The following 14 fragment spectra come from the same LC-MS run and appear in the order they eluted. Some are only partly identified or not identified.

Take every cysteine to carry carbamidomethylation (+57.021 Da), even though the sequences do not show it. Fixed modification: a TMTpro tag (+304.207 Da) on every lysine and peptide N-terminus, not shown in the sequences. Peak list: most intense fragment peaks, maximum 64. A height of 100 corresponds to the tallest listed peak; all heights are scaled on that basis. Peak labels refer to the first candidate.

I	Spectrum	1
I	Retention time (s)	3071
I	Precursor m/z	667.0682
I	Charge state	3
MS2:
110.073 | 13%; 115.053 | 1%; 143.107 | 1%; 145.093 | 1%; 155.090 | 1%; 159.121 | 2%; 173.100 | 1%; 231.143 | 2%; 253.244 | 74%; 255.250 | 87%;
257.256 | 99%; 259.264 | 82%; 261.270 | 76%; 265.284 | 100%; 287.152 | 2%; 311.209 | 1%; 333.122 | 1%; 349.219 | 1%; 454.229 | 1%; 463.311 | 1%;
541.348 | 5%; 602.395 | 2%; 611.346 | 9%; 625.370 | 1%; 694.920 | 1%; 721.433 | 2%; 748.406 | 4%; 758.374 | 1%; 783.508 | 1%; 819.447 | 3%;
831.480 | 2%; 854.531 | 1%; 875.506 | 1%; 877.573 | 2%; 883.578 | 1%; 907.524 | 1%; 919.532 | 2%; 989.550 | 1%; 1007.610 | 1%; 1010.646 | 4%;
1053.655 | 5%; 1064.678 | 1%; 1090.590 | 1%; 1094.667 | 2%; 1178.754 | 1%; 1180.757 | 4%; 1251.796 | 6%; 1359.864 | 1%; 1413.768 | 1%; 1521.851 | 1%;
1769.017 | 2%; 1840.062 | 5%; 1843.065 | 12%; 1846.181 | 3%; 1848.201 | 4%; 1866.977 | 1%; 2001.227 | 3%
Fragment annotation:
  611.35 y2
  748.41 y3
  819.45 y4
  989.55 y6
  1090.59 y7
  1010.65 b4
  541.35 b5^2+
  1180.76 b6
  1251.80 b7
  694.92 b8^2+
  1064.68 b5-17
  110.07 H immonium
Interpretation: KTATAVAHCK (fairly confident)
Formula: C69[13C]21H154N18[15N]6O23S | Calculated monoisotopic mass: 1998.1866 Da | Error: -1.9 ppm | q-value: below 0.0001

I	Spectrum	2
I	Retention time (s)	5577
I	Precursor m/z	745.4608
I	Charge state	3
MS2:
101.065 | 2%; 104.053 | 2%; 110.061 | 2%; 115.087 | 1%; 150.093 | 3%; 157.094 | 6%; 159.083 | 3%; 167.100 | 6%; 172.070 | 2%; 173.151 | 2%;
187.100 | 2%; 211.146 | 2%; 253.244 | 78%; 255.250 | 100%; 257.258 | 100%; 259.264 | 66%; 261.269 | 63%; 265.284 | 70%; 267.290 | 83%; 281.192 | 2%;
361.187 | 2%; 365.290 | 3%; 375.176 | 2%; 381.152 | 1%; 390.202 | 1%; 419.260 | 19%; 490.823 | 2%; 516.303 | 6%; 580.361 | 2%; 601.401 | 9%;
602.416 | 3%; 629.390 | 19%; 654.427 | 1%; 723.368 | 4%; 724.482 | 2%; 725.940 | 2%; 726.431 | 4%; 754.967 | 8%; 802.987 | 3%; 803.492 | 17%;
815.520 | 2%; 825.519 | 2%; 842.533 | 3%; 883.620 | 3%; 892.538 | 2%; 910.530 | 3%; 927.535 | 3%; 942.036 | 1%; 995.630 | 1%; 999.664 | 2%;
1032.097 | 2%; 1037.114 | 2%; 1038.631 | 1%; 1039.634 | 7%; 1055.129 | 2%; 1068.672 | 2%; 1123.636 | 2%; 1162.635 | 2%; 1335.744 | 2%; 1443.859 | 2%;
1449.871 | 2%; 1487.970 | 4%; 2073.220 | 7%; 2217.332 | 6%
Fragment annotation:
  883.62 y2
  754.97 y9^2+
  803.49 y10^2+
  419.26 b1
  516.30 b2
  629.39 b3
  910.53 b6
  892.54 b12^2+
  490.82 y3-18^2+
  601.40 a3
Interpretation: NPLPPSVGVADKK (fairly confident)
Formula: C83[13C]21H175N19[15N]6O27 | Calculated monoisotopic mass: 2233.3616 Da | Error: -0.5 ppm | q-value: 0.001 | From protein: Plasminogen activator inhibitor 1 RNA-binding protein isoform X2 (Serbp1, A0A8C2MCV4) | Species: Cricetulus griseus

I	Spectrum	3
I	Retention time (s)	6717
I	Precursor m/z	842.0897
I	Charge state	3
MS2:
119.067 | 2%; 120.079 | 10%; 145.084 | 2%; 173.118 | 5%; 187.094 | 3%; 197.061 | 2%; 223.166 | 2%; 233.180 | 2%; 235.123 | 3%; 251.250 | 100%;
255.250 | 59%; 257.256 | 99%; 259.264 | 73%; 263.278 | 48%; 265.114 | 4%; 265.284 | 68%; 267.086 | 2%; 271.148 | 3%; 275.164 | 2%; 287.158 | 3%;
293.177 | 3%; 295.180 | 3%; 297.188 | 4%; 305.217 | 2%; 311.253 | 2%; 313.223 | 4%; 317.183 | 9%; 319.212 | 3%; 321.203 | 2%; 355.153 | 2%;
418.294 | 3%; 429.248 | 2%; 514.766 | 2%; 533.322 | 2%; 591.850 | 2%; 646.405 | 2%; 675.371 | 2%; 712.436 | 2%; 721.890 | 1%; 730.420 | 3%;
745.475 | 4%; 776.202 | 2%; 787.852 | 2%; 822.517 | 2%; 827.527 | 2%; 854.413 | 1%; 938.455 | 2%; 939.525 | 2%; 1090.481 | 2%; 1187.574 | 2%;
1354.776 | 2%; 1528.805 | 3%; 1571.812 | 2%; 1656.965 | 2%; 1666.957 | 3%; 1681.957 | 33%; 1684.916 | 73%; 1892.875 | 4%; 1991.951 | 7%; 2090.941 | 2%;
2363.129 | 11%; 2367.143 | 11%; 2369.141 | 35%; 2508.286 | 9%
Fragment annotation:
  514.77 y5^2+
  1892.88 y13
  1991.95 y14
  418.29 b1
  533.32 b2
  120.08 F immonium
Interpretation: LDVGNFSWGSECCTRK (fairly confident)
Formula: C96[13C]14H172N26[15N]4O33S2 | Calculated monoisotopic mass: 2523.2496 Da | Error: -0.9 ppm | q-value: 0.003

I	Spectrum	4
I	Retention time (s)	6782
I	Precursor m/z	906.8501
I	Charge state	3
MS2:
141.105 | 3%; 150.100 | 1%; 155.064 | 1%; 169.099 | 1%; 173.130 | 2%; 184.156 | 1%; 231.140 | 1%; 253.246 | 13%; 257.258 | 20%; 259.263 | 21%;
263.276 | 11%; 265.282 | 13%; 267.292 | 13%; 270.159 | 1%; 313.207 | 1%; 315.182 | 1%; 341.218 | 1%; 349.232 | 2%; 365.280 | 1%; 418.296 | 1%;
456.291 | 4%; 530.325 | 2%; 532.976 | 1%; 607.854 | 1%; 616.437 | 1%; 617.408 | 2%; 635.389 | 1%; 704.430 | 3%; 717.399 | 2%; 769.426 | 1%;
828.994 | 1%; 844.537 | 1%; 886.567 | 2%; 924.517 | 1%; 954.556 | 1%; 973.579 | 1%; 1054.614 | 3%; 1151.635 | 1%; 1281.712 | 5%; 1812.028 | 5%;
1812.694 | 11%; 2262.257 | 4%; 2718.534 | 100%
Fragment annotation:
  456.29 y4
  717.40 y12^2+
  418.30 b1
  704.43 b5
  973.58 b8
  1054.61 b9-18
  2718.53 precursor
Interpretation: LAGASPATVAAAAAGSGSKDPLAR (tentative)

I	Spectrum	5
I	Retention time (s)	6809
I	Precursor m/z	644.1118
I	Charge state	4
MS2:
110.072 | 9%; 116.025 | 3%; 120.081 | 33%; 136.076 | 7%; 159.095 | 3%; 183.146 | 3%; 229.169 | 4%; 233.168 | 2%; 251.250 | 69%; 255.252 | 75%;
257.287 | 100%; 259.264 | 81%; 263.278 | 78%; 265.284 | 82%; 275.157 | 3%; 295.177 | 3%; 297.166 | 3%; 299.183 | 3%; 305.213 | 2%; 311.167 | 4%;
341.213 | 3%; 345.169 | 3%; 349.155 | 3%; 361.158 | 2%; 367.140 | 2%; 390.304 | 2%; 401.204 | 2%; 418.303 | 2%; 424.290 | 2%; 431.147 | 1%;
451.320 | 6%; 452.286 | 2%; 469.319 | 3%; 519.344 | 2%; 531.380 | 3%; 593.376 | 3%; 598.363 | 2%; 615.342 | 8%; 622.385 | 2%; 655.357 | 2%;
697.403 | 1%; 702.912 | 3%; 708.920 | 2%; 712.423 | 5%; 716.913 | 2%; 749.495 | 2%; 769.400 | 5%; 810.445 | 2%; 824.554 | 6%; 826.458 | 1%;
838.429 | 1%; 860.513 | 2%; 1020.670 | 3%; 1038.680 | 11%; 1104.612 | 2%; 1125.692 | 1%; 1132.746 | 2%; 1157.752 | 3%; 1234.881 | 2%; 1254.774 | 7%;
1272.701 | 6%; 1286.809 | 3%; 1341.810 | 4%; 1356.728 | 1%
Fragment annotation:
  451.32 y1
  712.42 y3
  824.55 b2
  469.32 b3^2+
  1038.68 b4
  593.38 b5^2+
  716.91 b7^2+
  810.45 y4-17
  1020.67 b4-18
  1254.77 b6-18
  120.08 F immonium
  305.21 intact tag
Interpretation: SKLTFSCLGGSDNFK (fairly confident)
Formula: C96[13C]21H188N22[15N]6O33S | Calculated monoisotopic mass: 2572.4141 Da | Error: +1.6 ppm | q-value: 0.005

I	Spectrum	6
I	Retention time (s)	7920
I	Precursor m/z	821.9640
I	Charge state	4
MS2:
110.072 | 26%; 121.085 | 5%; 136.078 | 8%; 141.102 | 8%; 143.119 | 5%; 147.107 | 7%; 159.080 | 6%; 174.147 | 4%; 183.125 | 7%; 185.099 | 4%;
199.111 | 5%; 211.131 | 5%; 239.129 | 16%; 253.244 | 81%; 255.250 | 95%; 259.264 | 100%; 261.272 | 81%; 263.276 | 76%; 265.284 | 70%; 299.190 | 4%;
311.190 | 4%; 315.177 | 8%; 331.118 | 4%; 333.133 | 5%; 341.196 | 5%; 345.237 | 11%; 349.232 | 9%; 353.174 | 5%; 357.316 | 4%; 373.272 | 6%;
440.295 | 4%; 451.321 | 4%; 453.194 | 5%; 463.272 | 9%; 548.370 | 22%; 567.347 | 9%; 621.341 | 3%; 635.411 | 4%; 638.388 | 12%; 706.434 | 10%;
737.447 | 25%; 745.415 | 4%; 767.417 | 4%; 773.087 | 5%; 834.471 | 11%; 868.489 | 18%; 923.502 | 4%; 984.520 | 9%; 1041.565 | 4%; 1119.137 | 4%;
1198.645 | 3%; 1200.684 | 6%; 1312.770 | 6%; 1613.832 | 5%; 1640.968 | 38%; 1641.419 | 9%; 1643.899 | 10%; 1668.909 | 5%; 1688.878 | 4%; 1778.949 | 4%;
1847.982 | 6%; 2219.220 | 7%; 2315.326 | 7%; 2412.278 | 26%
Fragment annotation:
  451.32 y1
  548.37 y2
  635.41 y3
  706.43 y4
  767.42 b4
  923.50 b6
  834.47 b11^2+
Interpretation: MPSFGVSAPGKPTVDASLEVASPK (fairly confident)
Formula: C129[13C]21H245N29[15N]6O43S | Calculated monoisotopic mass: 3283.8308 Da | Error: -1.2 ppm | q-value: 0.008 | From protein: Protein AHNAK2 isoform X2 (Ahnak2, A0A9J7FZR3) | Species: Cricetulus griseus

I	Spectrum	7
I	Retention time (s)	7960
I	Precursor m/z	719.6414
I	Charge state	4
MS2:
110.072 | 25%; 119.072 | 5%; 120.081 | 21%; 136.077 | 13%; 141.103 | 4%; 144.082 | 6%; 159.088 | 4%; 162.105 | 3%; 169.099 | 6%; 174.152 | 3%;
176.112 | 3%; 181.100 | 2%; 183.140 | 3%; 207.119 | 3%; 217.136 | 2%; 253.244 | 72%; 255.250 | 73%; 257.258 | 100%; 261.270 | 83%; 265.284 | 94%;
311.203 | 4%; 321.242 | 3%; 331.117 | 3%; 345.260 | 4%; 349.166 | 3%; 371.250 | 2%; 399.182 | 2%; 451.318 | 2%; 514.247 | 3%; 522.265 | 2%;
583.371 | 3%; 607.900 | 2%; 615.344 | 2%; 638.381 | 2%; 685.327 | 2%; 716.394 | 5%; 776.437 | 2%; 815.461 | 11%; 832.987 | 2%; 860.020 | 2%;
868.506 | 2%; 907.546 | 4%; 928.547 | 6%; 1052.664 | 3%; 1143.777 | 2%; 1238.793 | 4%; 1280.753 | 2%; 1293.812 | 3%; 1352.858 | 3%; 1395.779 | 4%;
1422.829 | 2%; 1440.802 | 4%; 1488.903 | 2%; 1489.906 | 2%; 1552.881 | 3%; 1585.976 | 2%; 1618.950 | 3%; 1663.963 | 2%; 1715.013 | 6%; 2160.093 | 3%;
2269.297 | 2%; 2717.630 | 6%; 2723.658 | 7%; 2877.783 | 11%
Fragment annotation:
  1238.79 y11
  1488.90 y13
  1715.01 y15
  522.27 b2
  685.33 b3
  110.07 H immonium
  120.08 F immonium
  136.08 Y immonium
  1489.91 y13 isotope
Interpretation: CGYAGSNFPEHIFPALVGRPIIR (tentative)

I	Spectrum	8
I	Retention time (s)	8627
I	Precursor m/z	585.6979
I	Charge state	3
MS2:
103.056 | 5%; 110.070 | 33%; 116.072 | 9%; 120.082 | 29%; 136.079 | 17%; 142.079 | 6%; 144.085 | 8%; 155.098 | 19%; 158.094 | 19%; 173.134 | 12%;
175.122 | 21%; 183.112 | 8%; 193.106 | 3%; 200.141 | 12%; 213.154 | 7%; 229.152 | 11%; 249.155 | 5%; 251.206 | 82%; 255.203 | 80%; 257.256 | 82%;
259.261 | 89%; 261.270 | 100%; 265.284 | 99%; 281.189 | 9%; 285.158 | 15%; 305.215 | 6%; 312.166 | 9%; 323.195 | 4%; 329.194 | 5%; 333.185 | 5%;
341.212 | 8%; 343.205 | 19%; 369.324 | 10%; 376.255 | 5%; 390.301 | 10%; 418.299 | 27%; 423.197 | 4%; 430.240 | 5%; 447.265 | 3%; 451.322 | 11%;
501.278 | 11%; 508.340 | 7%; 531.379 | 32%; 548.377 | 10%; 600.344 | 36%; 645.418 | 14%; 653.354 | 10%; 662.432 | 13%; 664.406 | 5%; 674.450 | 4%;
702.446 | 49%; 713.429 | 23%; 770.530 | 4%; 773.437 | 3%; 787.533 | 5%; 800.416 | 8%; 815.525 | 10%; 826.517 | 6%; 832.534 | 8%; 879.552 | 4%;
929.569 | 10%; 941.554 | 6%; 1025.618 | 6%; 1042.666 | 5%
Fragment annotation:
  175.12 y1
  329.19 y3
  430.24 y4
  501.28 y5
  600.34 y6
  713.43 y7
  826.52 y8
  418.30 b1
  531.38 b2
  645.42 b3
  702.45 b4
  815.53 b5
  929.57 b6
  1042.67 b7
  158.09 y1-17
  312.17 y3-17
  1025.62 b7-17
  390.30 a1
  674.45 a4
  787.53 a5
  305.22 intact tag
Interpretation: LINGINIIVATPGR (confident)
Formula: C73[13C]7H140N20[15N]2O21 | Calculated monoisotopic mass: 1754.0739 Da | Error: -1.2 ppm | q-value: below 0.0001

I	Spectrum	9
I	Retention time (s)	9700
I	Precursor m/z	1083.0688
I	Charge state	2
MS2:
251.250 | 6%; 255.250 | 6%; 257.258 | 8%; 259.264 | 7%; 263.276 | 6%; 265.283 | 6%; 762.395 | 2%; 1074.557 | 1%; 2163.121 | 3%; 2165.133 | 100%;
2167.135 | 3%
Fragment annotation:
  762.40 y7
  1074.56 precursor-17^2+
  2165.13 precursor
Interpretation: ENLWLNLTDGSILCGR (tentative)

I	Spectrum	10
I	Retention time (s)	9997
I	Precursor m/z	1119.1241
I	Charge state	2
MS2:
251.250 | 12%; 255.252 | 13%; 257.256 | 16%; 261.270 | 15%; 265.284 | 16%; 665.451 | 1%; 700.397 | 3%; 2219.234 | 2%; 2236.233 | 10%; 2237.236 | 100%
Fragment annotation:
  665.45 y3
  700.40 b3
  2237.24 precursor
Interpretation: TFFPEEISSMVLTK (tentative)

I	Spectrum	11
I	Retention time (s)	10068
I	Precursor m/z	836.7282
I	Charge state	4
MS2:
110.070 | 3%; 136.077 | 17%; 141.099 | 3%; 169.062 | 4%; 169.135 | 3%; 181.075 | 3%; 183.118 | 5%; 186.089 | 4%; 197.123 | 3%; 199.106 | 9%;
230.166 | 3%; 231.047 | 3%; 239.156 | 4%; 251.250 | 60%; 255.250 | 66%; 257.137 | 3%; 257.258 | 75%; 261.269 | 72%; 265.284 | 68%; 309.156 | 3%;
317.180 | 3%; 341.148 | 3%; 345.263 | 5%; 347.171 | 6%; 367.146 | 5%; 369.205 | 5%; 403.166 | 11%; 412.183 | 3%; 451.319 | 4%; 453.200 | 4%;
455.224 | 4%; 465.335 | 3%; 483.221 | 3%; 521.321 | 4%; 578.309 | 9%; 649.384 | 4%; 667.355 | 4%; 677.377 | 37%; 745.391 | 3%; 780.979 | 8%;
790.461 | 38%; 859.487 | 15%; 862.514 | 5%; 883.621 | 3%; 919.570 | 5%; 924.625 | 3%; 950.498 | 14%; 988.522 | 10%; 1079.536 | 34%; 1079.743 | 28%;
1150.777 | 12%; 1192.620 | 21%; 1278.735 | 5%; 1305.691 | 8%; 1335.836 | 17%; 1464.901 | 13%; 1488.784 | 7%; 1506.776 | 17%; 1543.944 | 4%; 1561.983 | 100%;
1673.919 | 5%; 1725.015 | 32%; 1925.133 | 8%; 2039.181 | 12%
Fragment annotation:
  451.32 y1
  883.62 y2
  1079.74 y4
  1150.78 y5
  1464.90 y8
  521.32 y9^3+
  1725.02 y10
  1925.13 y12
  2039.18 y13
  578.31 b3
  677.38 b4
  790.46 b5
  950.50 b6
  1079.54 b7
  1192.62 b8
  1305.69 b9
  1506.78 b11
  1543.94 y9-18
  649.38 a4
  186.09 GQ internal
  403.17 LCE internal
  412.18 PEGQ internal
  483.22 PEGQA internal
  136.08 Y immonium
Interpretation: DGTVLCELINSLYPEGQAPVKK (confident)
Formula: C131[13C]21H250N30[15N]6O44S | Calculated monoisotopic mass: 3342.8679 Da | Error: +4.7 ppm | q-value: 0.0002

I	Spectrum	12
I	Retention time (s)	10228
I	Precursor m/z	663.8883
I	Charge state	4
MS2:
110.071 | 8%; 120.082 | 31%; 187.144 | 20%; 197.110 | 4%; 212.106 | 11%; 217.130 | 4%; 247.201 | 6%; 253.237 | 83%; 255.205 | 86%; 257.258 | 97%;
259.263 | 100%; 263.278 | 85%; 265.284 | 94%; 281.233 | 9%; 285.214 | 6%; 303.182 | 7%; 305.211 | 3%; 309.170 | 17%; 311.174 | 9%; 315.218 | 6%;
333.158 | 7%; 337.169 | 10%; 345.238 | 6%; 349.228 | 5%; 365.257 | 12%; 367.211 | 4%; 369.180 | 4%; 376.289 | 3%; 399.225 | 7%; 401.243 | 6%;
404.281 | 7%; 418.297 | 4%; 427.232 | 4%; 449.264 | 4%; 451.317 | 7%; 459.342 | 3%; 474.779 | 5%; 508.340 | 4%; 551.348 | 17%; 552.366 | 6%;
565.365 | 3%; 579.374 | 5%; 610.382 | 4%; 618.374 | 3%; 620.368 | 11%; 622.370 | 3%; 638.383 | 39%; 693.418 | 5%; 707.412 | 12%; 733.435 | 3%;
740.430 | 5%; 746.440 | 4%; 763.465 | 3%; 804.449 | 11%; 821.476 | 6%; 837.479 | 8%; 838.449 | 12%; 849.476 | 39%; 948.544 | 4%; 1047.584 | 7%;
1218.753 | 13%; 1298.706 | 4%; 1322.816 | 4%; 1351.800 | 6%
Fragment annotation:
  451.32 y1
  552.37 y2
  740.43 y4
  837.48 y5
  746.44 y11^2+
  404.28 b1
  551.35 b2
  638.38 b3
  849.48 b5
  948.54 b6
  1047.58 y7-18
  620.37 b3-18
  376.29 a1
  610.38 a3
  821.48 a5
  120.08 F immonium
  305.21 intact tag
Interpretation: VFSPNVVNLTLVDLPGMTK (confident)
Formula: C109[13C]14H204N24[15N]4O33S | Calculated monoisotopic mass: 2651.5217 Da | Error: +0.9 ppm | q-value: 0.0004

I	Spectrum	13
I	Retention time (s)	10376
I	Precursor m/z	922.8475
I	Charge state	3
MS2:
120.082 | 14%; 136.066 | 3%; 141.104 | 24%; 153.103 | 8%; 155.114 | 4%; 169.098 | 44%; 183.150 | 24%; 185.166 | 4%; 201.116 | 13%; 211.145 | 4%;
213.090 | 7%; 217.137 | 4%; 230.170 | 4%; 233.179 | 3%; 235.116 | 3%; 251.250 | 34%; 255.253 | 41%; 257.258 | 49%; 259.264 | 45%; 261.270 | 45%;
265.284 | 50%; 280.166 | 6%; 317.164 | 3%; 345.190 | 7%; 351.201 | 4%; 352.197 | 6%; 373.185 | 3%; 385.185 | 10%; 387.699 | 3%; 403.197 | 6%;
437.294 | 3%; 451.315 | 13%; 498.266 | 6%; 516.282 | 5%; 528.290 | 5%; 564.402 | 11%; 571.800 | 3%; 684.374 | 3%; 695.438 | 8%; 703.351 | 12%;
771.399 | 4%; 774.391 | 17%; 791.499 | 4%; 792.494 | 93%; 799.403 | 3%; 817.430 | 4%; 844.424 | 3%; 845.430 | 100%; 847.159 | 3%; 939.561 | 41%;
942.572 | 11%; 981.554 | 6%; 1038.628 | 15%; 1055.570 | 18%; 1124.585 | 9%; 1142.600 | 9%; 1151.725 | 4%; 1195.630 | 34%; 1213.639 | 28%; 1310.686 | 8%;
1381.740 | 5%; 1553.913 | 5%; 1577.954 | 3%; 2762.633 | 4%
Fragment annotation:
  451.32 y1
  564.40 y2
  695.44 y3
  792.49 y4
  939.56 y5
  1038.63 y6
  1151.73 y7
  1553.91 y11
  703.35 b4
  774.39 b5
  845.43 b6
  1055.57 b8
  1142.60 b9
  1213.64 b10
  1310.69 b11
  1381.74 b12
  1124.59 b9-18
  1195.63 b10-18
  817.43 a6
  169.10 AP internal
  183.15 PL-28 internal
  211.15 PL internal
  403.20 PAFS internal
  516.28 PAFSL internal
  120.08 F immonium
Interpretation: GEPDAAPLSAPAFSLVFPMLK (confident)
Formula: C117[13C]14H206N24[15N]4O34S | Calculated monoisotopic mass: 2765.5323 Da | Error: -4.2 ppm | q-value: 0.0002

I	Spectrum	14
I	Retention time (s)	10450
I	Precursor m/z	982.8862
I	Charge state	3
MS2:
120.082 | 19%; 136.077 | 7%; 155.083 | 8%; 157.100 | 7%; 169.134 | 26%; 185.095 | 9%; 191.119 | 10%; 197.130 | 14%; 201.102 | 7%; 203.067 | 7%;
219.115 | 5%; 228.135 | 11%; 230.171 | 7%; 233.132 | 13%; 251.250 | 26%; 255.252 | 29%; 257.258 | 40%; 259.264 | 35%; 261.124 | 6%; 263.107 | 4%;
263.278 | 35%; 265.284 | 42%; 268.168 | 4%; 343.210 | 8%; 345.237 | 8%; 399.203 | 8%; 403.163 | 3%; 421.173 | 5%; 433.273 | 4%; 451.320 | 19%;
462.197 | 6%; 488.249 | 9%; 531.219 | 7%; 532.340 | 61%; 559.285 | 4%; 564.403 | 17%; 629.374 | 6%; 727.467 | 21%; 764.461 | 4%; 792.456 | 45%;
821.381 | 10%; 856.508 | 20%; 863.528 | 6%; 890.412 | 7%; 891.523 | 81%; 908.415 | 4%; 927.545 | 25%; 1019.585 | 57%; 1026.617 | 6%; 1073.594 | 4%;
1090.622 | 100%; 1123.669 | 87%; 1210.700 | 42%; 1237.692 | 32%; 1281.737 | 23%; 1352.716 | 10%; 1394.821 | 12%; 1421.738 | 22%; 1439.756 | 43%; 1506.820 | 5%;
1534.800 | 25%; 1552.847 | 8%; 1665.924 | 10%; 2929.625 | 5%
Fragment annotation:
  451.32 y1
  564.40 y2
  727.47 y3
  856.51 y4
  927.55 y5
  1026.62 y6
  1123.67 y7
  1210.70 y8
  1281.74 y9
  1394.82 y10
  433.27 b2
  532.34 b3
  792.46 b5
  891.52 b6
  1019.59 b7
  1090.62 b8
  1237.69 b9
  1352.72 b10
  1439.76 b11
  1552.85 b12
  1665.92 b13
  1073.59 b8-17
  1421.74 b11-18
  764.46 a5
  863.53 a6
  169.13 VP-28 internal
  191.12 AF-28 internal
  197.13 VP internal
  203.07 DS internal
  219.12 AF internal
  228.14 VQ internal
  261.12 PY internal
  268.17 AVP internal
  421.17 AFDS internal
  462.20 QAFD internal
  488.25 PYVQ internal
  559.29 PYVQA internal
  120.08 F immonium
  136.08 Y immonium
Interpretation: GAVPYVQAFDSLLASPVAEYLK (confident)
Formula: C126[13C]14H218N26[15N]4O38 | Calculated monoisotopic mass: 2945.6399 Da | Error: -1.1 ppm | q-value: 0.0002 | From protein: Adenylyl cyclase-associated protein (Cap1, G3HN88) | Species: Cricetulus griseus

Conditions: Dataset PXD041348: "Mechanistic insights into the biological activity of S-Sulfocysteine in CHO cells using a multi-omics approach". The sample originates from Cricetulus griseus. The sample: run type: fraction series; strain: CHO-K1 GS; material: cells; extract: tryptic peptides, high pH reversed-phase fraction; fraction: fraction 4. Cleavage enzyme: trypsin. Instrument: timsTOF Pro.